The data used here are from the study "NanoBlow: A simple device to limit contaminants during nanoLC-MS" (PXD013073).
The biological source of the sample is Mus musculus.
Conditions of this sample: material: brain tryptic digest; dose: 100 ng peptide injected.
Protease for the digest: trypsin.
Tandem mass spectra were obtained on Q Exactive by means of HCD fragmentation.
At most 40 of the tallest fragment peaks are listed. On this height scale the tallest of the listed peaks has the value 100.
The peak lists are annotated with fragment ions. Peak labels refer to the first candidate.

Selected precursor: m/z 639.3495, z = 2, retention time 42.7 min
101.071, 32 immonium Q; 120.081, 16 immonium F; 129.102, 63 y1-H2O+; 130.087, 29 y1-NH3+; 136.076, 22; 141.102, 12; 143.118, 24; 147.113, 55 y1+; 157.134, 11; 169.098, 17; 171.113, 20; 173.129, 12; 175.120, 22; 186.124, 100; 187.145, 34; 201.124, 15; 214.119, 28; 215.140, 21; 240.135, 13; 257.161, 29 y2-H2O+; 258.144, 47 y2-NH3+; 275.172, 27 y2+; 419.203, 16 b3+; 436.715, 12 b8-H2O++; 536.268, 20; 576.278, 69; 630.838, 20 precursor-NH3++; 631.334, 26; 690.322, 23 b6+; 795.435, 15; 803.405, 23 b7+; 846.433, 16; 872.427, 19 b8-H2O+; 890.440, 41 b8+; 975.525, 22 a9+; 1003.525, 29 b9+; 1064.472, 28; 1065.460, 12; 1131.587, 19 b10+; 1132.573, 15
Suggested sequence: RFDEAALSIQK
Estimated confidence: 99%
Alternatives: none
PTMs: none; Molecular formula: C56H92N16O18; Precursor error: +5.4 ppm; Bond coverage: 6 of 10; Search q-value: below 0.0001; Protein: Gamma-soluble NSF attachment protein (Napg, Q9CWZ7); Protein positions: 169-179; Precursor neutral mass: 1276.684 Da; Order not fixed by the main ion series: R1-D3, E4-A6